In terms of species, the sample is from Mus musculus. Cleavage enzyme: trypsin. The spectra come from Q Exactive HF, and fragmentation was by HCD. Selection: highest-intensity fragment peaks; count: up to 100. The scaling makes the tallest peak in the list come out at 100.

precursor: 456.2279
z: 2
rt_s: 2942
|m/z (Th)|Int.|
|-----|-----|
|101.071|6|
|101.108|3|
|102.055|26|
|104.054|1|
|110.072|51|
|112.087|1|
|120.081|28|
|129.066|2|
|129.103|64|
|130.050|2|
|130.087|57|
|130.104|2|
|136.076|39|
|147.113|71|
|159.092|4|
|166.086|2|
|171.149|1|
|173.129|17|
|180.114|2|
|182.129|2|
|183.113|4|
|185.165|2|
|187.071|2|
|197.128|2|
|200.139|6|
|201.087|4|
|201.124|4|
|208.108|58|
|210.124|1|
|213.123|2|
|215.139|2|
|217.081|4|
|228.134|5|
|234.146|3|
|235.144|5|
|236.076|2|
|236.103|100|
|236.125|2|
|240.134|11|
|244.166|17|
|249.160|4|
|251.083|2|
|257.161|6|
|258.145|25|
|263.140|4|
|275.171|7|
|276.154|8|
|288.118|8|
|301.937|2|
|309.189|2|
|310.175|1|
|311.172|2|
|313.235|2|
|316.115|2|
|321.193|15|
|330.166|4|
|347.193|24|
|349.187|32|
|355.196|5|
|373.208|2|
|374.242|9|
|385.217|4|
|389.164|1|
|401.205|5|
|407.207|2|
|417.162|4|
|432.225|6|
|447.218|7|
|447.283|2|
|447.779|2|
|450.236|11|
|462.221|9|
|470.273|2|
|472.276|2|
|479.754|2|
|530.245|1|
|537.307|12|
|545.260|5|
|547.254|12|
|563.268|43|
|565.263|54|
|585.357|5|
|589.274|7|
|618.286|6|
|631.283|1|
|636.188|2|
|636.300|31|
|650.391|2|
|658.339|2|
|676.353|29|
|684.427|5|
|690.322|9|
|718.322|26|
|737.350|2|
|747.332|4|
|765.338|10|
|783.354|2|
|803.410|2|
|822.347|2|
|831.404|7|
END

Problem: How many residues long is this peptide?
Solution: 8 residues in total.

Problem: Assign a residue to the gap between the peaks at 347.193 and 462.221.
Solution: The residue matching the gap of 115.028 is aspartate (D), residue mass 115.027.

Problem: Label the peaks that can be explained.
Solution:
| m/z | ion |
|---|---|
| 147.113 | y1 |
| 276.154 | y2 |
| 347.193 | y3 |
| 462.221 | y4 |
| 783.354 | y7 |
| 450.236 | b4 |
| 565.263 | b5 |
| 636.300 | b6 |
| 765.338 | b7 |
| 129.103 | y1-H2O |
| 130.087 | y1-NH3 |
| 258.145 | y2-H2O |
| 330.166 | y3-NH3 |
| 432.225 | b4-H2O |
| 547.254 | b5-H2O |
| 618.286 | b6-H2O |
| 747.332 | b7-H2O |
| 101.108 | a1 |
| 737.350 | a7 |
| 447.218 | precursor-H2O 2+ |
| 316.115 | internal DAE |
| 102.055 | imm(E) |
| 136.076 | imm(Y) |
| 130.104 | y1-H2O M+1 |

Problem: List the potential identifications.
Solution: KYSADAEK
Probability correct: 95%

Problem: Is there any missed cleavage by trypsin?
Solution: Missed cleavages: 1; C-terminal to K1.

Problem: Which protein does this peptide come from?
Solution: Cohesin subunit SA-1 (Stag1, Q9D3E6), residues 581 to 588.

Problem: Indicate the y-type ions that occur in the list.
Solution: y1, y2, y3, y4 and y7.

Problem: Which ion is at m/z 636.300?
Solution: m/z 636.300: b6, the first 6 residues (KYSADA), charge 1+.